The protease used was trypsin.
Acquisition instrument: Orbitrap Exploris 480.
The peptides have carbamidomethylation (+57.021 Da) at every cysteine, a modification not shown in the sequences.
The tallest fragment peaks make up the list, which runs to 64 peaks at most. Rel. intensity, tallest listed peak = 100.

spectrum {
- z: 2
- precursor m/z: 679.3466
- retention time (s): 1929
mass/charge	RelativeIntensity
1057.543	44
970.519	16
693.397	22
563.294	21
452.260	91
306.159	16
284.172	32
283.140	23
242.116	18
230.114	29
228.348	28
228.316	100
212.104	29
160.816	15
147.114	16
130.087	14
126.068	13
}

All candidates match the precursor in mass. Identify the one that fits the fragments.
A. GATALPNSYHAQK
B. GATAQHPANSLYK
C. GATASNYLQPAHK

Option C, GATASNYLQPAHK. b and y ions matched: 3 for A, 3 for B and 7 for C.

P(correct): 99%
Ions assigned: y1 147.114, y2 284.172, y4 452.260, y6 693.397, y8 970.519, y9 1057.543, b3 230.114, y1-NH3 130.087, y5-NH3 563.294, b3-H2O 212.104, b4-H2O 283.140